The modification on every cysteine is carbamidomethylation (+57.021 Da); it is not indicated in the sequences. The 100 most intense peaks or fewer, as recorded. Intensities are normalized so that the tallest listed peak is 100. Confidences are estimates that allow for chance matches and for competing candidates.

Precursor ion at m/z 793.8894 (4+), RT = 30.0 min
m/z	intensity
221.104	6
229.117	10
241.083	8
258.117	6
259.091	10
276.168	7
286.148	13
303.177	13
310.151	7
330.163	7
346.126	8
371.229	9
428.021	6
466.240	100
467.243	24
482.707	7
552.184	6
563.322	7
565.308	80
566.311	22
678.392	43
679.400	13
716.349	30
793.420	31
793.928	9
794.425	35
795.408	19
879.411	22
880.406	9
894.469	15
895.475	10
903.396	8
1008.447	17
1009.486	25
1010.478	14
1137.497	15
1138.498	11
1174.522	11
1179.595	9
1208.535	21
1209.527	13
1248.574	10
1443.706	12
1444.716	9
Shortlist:
1. KIESEEYEEALSLAHTYGLDTDLVYQR, probability 0.99
Theoretical neutral mass: 3171.5248 Da
Error: +1.2 ppm
Matched intensity: 73%
Bond coverage: 14 of 26
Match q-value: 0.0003
Protein match: NBAS subunit of NRZ tethering complex (NBAS, A2RRP1)
Organism: Homo sapiens
Order not fixed by the main ion series: K1-E3, S4-E6, L11-H15, T16-Y17, G18-L19, T21-D22, Q26-R27
Matched peaks: 229.117 [LD internal], 241.083 [EE-H2O internal], 259.091 [EE internal], 286.148 [y2-NH3], 303.177 [y2], 310.151 [AHT internal], 330.163 [IES internal], 346.126 [ESE internal], 371.229 [b3], 466.240 [y3], 467.243 [y3 iso1], 565.308 [y4], 566.311 [y4 iso1], 678.392 [y5], 679.400 [y5 iso1], 716.349 [b6], 879.411 [b7], 894.469 [y7], 895.475 [y7 iso1], 1008.447 [b8], 1009.486 [y8], 1137.497 [b9], 1138.498 [b9 iso1], 1179.595 [y10], 1208.535 [b10], 1443.706 [y12], 1444.716 [y12 iso1]

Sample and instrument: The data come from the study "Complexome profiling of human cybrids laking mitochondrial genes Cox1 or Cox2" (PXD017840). The sample derives from Homo sapiens. The sample: run type: fraction series; strain: 143B osteosarcoma-derived cybrid; genotype: lacking mitochondrial MT-CO2 (Cox2); extract: blue-native gel slice, in-gel tryptic digest; fraction: 37. The protein sample was treated with trypsin for digestion. Measured on Q Exactive (HCD).